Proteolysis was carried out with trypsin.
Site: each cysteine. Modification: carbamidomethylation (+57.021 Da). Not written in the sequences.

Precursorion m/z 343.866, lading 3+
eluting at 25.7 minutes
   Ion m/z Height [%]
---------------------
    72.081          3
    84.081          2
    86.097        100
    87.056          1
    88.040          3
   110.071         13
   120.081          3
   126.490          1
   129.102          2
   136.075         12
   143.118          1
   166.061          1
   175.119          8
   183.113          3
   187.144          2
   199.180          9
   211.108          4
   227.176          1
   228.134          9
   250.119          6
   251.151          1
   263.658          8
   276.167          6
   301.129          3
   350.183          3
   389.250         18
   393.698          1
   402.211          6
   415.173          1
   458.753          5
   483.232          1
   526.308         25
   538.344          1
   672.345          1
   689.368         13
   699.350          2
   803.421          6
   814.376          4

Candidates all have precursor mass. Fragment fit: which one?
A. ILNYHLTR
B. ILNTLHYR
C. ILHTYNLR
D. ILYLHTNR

A: ILNYHLTR.

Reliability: 0.99
Identified fragments: 86.097 (immonium L/I), 87.056 (immonium N), 110.071 (immonium H), 136.075 (immonium Y), 175.119 (y1), 199.180 (a2), 227.176 (b2), 228.134 (internal LN), 251.151 (internal HL), 263.658 (y4^2), 276.167 (y2), 301.129 (internal YH), 389.250 (y3), 393.698 (y6-NH3^2), 402.211 (y6^2), 415.173 (internal NYH), 458.753 (y7^2), 526.308 (y4), 672.345 (y5-NH3), 689.368 (y5), 803.421 (y6)